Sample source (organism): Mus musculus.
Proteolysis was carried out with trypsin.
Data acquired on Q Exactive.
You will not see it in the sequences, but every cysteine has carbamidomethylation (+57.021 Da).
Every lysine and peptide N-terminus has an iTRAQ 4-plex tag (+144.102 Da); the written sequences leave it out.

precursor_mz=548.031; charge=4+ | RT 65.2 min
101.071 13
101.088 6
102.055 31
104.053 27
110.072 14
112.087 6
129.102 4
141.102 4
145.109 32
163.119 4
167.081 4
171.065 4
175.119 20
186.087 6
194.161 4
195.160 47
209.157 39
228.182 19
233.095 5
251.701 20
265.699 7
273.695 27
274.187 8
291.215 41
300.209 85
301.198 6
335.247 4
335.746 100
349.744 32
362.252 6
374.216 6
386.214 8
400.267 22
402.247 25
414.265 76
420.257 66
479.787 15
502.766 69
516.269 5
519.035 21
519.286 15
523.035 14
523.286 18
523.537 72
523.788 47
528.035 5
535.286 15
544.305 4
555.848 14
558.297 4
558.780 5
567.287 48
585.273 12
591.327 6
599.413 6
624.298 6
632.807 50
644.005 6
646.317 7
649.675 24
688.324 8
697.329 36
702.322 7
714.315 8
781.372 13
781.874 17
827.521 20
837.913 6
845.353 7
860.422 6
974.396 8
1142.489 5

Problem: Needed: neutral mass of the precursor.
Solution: The calculation (m/z − 1.00728) × 4 returns 2188.095 Da.

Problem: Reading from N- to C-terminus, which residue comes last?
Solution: Lysine, symbol K.

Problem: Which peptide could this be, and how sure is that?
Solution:
1. KIS[Phospho]VEMEGQRQDEK [99%]

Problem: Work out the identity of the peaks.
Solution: b3-H3PO4²⁺ = 300.209; b5-H3PO4²⁺ = 414.265; precursor-H3PO4⁴⁺ = 523.537; y7²⁺ = 502.766; y2 = 420.257; y9²⁺ = 632.807; y8²⁺ = 567.287; precursor-H3PO4⁴⁺ iso1 = 523.788; y1 = 291.215; b1²⁺ = 209.157; y10²⁺ = 697.329; tag ion = 145.109; b4-H3PO4²⁺ = 349.744; Imm-E = 102.055; Imm-M = 104.053; y2-H2O = 402.247; b5-H3PO4 = 827.521; y12-H3PO4²⁺ iso1 = 781.874; y3 = 535.286; b6-H3PO4²⁺ = 479.787; y12-H3PO4²⁺ = 781.372; Imm-Q = 101.071; y1-NH3 = 274.187; y10-H2O²⁺ = 688.324; y4-NH3 = 646.317; b2²⁺ = 265.699; b3-H3PO4 = 599.413; Imm-R-NH3 = 112.087; y13-H3PO4²⁺ = 837.913; GQ internal = 186.087; y9-NH3²⁺ = 624.298; b7-H3PO4²⁺ = 544.305

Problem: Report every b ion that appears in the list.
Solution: b1 and b2.

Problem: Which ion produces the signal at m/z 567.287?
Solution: m/z 567.287 is labelled y8²⁺, which refers to the last 8 residues (EGQRQDEK), charge 2+.